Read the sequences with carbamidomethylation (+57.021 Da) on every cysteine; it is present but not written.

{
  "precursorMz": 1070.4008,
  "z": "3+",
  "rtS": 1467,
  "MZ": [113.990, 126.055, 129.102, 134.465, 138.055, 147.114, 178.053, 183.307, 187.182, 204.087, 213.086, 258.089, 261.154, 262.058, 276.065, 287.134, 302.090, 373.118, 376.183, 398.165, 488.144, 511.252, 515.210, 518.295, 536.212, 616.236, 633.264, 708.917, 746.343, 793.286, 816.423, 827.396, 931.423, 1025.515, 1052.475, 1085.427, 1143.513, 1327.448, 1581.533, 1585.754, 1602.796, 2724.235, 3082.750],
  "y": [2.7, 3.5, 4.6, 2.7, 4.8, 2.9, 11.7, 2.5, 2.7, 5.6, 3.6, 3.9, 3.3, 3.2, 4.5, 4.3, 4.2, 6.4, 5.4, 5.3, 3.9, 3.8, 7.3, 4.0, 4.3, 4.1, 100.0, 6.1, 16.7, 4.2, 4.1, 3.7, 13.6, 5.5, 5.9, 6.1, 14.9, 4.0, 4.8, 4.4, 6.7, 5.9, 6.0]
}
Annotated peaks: y5 = 633.264, y6 = 746.343, y10 = 1143.513, y8 = 931.423, y9-NH3++ = 515.210, CPD internal = 373.118, b9 = 1085.427, y3 = 376.183, PDGQ internal = 398.165, y1-H2O = 129.102, b2 = 276.065, y4 = 536.212, y5-NH3 = 616.236, b12-NH3 = 1327.448, CP internal = 258.089, PDGQL internal = 511.252, PD internal = 213.086, y2 = 261.154, y1 = 147.114
Top candidate: CDNVIHCADGSDESGCECPDGQLPCDNK (fairly high)
Modifications: only the fixed ones | Chemical formula: C122H189N39O53S5 | Calculated monoisotopic mass: 3208.1896 Da | Precursor error: -2.8 ppm | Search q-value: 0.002

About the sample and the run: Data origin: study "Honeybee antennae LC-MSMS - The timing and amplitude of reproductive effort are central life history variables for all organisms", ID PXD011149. The sample material stems from Apis mellifera. Enzyme: trypsin. Run on Q Exactive.